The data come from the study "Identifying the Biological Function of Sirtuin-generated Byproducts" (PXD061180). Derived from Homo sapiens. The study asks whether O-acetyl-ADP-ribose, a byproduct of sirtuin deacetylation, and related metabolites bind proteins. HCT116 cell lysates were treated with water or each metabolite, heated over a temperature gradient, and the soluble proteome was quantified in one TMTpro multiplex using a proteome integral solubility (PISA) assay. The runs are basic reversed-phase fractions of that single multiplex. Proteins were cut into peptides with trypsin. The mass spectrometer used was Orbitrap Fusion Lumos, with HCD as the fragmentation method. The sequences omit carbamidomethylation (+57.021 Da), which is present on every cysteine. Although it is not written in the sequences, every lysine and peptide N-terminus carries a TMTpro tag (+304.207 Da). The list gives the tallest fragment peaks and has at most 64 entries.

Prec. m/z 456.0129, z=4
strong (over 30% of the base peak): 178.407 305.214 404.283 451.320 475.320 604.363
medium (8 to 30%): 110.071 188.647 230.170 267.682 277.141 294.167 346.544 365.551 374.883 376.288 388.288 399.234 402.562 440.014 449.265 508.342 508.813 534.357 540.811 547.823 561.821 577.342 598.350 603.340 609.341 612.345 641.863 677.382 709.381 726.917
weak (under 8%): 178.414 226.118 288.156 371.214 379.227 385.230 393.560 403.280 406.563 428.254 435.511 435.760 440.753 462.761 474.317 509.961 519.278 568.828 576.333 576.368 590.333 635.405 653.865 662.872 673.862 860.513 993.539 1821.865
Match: VAEHRPQTM(+15.99)K, 0.99
Mods: oxidation on M9; Formula: C66[13C]14H135N19[15N]4O22S; Calculated mass: 1820.0224 Da; Explained intensity: 63%; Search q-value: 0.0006; From protein: Anoctamin-1 (ANO1, Q5XXA6); Location: 209-218; Protein's organism: Homo sapiens; Observed mass: 1820.022 Da
Peak annotations:
110.071	Imm-H
226.118	internal-PQ
294.167	internal-HR
305.214	whole tag
371.214	b4++
374.883	b7+++
376.288	a1
404.283	b1
406.563	y7+++
440.014	prec-CH4SO++++
440.753	b5-NH3++
449.265	b5++
451.320	y1
462.761	y5++
475.320	b2
508.813	y6-CH4SO++
519.278	internal-HRPQ
534.357	y2-CH4SO
540.811	y6++
561.821	b7++
576.368	a3
577.342	y7-CH4SO++
598.350	y2
603.340	b8-H2O++
604.363	b3
609.341	y7++
612.345	b8++
635.405	y3-CH4SO
641.863	y8-CH4SO++
673.862	y8++
677.382	y9-CH4SO++
709.381	y9++
860.513	y5-CH4SO